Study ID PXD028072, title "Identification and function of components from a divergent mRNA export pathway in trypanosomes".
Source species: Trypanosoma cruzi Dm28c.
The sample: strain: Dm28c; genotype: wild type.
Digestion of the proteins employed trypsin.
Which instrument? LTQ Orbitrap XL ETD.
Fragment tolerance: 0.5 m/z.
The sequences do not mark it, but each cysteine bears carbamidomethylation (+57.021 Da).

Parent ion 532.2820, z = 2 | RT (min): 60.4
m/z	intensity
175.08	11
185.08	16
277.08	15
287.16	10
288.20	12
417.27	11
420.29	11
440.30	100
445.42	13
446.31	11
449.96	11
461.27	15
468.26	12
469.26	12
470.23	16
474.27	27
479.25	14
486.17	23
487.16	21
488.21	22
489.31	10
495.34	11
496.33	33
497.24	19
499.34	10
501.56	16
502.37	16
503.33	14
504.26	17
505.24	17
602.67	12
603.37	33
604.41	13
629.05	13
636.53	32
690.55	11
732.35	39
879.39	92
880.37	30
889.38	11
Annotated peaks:
* 175.08 = y1+
* 288.20 = y2+
* 474.27 = y3+
* 603.37 = y4+
* 732.35 = y5+
* 879.39 = y6+
* 440.30 = y6++
* 185.08 = b2+
* 461.27 = b4+
* 889.38 = b7+
* 604.41 = y4+ iso1
* 880.37 = y6+ iso1
Shortlist:
1) ALFEEWIR (confidence 99%)
Molecular formula: C51H74N12O13
Calculated mass: 1062.5498 Da
Intensity explained: 48%
Bonds covered: 6 of 7
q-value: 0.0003